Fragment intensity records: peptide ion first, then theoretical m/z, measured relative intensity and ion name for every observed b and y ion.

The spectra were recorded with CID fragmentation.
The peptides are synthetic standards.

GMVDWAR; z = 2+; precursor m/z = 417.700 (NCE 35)
#1 660.281   40 b6
#2 646.331   1000 y5
#3 589.244   60 b5
#4 547.262   580 y4
#5 432.235   120 y3
#6 403.165   70 b4
#7 389.189   40 y6++
#8 323.669   240 y5++
#9 288.138   210 b3
#10 246.156   70 y2
#11 189.069   330 b2
#12 175.119   30 y1

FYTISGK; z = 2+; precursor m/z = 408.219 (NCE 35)
#1 669.324   20 b6
#2 668.361   90 y6
#3 505.298   1000 y5
#4 311.139   390 b2
#5 291.166   50 y3
#6 204.134   20 y2

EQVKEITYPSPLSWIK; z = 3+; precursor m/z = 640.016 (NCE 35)
#1 1090.593   34 y9
#2 991.509   328 b8
#3 927.530   759 y8
#4 894.998   52 y15++
#5 886.467   52 b15++
#6 830.477   172 y7
#7 829.925   138 b14++
#8 828.446   190 b7
#9 781.435   69 y13++
#10 743.445   345 y6
#11 736.885   17 b13++
#12 727.398   34 b6
#13 717.387   34 y12++
#14 693.369   69 b12++
#15 646.392   17 y5
#16 614.314   69 b5
#17 596.324   86 y10++
#18 588.301   103 b10++
#19 545.800   379 y9++
#20 544.785   103 b9++
#21 533.308   52 y4
#22 496.258   138 b8++
#23 464.269   1000 y8++
#24 415.742   17 y7++
#25 414.727   34 b7++
#26 372.226   155 y6++
#27 260.197   17 y2
#28 258.108   17 b2
#29 243.140   17 b4++

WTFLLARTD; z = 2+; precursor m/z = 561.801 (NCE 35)
#1 989.557   60 b8
#2 936.515   60 y8
#3 888.509   240 b7
#4 835.467   560 y7
#5 732.408   100 b6
#6 688.399   300 y6
#7 661.371   220 b5
#8 575.315   420 y5
#9 548.287   460 b4
#10 495.282   1000 b8++
#11 462.231   640 y4
#12 444.758   100 b7++
#13 435.203   120 b3
#14 418.237   160 y7++
#15 391.194   280 y3
#16 288.134   200 b2
#17 235.092   80 y2

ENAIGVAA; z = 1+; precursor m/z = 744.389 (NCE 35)
#1 655.341   596 b7
#2 584.304   1000 b6
#3 501.303   56 y6
#4 485.235   56 b5
#5 430.266   90 y5
#6 428.214   124 b4
#7 315.130   34 b3

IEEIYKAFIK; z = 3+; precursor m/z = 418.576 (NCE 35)
#1 994.524   10 b8
#2 769.461   10 y6
#3 570.819   1000 y9++
#4 506.297   300 y8++
#5 497.766   150 b8++
#6 478.302   40 y4
#7 441.776   40 y7++
#8 407.265   20 y3
#9 385.234   20 y6++
#10 372.177   20 b3
#11 243.134   80 b2
#12 147.113   10 y1

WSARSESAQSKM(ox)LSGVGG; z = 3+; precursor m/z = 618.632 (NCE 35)
#1 1090.491   10 b10
#2 1003.459   10 b9
#3 979.488   10 y10
#4 875.401   30 b8
#5 861.417   1000 b16++
#6 851.429   30 y9
#7 834.404   20 y17++
#8 811.883   490 b15++
#9 804.363   20 b7
#10 790.888   20 y16++
#11 783.372   210 b14++
#12 764.397   20 y8
#13 739.856   200 b13++
#14 717.331   10 b6
#15 683.314   20 b12++
#16 636.302   10 y7
#17 609.797   190 b11++
#18 588.289   200 b5
#19 569.282   50 y12++
#20 545.749   50 b10++
#21 525.766   40 y11++
#22 502.233   70 b9++
#23 501.257   10 b4
#24 490.247   30 y10++
#25 489.267   10 y6
#26 438.204   20 b8++
#27 426.218   10 y9++
#28 376.183   30 y5
#29 289.151   10 y4
#30 251.132   10 b4++

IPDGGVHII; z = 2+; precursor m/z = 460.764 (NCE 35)
#1 807.436   70 y8
#2 789.425   30 b8
#3 710.383   130 y7
#4 676.341   120 b7
#5 595.356   60 y6
#6 404.222   1000 y8++
#7 395.216   280 b8++
#8 383.193   10 b4
#9 382.245   10 y3
#10 355.695   10 y7++
#11 338.674   150 b7++
#12 326.171   50 b3
#13 245.186   30 y2
#14 211.144   30 b2

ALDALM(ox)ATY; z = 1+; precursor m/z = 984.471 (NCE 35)
#1 913.434   60 y8
#2 803.397   1000 b8
#3 800.349   90 y7
#4 702.349   510 b7
#5 685.323   30 y6
#6 631.312   240 b6
#7 614.285   70 y5
#8 501.201   80 y4
#9 484.277   20 b5
#10 371.193   40 b4